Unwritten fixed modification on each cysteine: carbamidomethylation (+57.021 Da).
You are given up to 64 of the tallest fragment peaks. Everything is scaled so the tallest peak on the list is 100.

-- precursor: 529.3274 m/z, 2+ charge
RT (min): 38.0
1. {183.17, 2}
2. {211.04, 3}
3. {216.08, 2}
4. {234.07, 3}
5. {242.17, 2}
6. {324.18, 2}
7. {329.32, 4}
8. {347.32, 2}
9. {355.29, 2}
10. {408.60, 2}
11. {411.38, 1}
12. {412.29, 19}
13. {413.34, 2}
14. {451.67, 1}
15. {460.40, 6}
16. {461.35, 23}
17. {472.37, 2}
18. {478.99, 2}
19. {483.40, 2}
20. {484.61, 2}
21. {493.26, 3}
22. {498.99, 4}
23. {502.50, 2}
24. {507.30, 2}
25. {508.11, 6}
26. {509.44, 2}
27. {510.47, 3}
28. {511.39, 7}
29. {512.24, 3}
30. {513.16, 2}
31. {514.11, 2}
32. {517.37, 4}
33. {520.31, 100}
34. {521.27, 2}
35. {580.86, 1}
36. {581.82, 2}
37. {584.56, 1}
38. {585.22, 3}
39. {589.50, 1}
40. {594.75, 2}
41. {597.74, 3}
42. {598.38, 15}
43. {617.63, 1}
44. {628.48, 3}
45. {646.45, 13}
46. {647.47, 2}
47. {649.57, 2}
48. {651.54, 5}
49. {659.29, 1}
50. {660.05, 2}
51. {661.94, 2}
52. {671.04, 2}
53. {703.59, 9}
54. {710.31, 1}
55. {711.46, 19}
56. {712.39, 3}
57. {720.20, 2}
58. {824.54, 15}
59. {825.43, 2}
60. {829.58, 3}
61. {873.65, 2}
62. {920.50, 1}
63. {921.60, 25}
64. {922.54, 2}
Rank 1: K[Label:13C(6)15N(2)]PLIADGGIR[Label:13C(6)15N(4)] (99%)
Formula: C34[13C]12H82N8[15N]6O13
Calculated mass: 1056.6410 Da
Share of listed intensity explained: 71%
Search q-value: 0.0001
Protein: GMP reductase (guaC, A6QGN9)
Protein positions: 201-210
Taxon: Staphylococcus aureus
Observed mass: 1056.640 Da
Matched peaks: parent-H2O++ = 520.31, y9 = 921.60, y9++ = 461.35, y7 = 711.46, y4 = 412.29, y8 = 824.54, y6 = 598.38, b6 = 646.45, b7 = 703.59, b4 = 460.40, b3-H2O = 329.32, b6-H2O = 628.48, y7 13C = 712.39, y3 = 355.29, y8 13C = 825.43, y9 13C = 922.54, b6 13C = 647.47, y4 13C = 413.34

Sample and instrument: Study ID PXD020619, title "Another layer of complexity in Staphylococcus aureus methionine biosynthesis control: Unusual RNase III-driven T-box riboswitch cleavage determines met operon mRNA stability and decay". The material is from Staphylococcus aureus subsp. aureus str. Newman. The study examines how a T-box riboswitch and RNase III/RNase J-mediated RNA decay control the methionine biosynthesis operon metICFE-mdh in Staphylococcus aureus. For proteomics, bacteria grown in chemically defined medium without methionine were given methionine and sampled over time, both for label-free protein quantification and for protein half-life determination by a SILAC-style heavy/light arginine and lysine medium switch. For digestion, trypsin was used. How were the ions fragmented? By CID. Low-resolution MS/MS; allow 0.5 m/z on fragment masses.